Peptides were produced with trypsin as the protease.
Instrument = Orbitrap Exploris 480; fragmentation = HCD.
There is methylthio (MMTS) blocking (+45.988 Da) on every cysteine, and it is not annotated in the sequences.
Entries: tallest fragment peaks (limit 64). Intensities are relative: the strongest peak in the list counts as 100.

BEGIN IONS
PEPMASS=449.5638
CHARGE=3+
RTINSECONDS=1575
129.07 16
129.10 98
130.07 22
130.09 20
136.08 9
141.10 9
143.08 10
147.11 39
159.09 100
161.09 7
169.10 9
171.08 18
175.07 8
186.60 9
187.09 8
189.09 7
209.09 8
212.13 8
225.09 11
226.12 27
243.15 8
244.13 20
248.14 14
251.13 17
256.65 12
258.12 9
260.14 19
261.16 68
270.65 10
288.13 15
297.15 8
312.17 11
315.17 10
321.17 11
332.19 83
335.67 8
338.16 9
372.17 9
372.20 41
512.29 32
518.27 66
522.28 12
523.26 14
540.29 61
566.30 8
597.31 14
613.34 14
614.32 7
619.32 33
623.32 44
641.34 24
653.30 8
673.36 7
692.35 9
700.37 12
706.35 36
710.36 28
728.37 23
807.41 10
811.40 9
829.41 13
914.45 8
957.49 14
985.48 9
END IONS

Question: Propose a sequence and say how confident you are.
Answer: TNRPATSTWANK
Conf.: 99%
Not ruled out: none in contention

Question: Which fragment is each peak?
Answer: 129.10 = y1-H2O, 130.09 = y1-NH3, 141.10 = internal PA-CO, 147.11 = y1, 159.09 = immonium W, 161.09 = internal TS-CO, 169.10 = internal PA, 171.08 = internal TS-H2O, 186.60 = b3++, 189.09 = internal TS, 243.15 = y2-H2O, 244.13 = y2-NH3, 251.13 = y4-NH3++, 258.12 = internal WA, 260.14 = internal TW-CO, 261.16 = y2, 270.65 = b5++, 288.13 = internal TW, 312.17 = b6-H2O++, 315.17 = y3-NH3, 321.17 = b6++, 332.19 = y3, 372.20 = b3, 512.29 = a5, 518.27 = y4, 522.28 = b5-H2O, 523.26 = b5-NH3, 540.29 = b5, 566.30 = y10++, 613.34 = a6, 614.32 = y11-H2O++, 619.32 = y5, 623.32 = y11++, 641.34 = b6, 700.37 = a7, 706.35 = y6, 710.36 = b7-H2O, 728.37 = b7, 807.41 = y7, 811.40 = b8-H2O, 829.41 = b8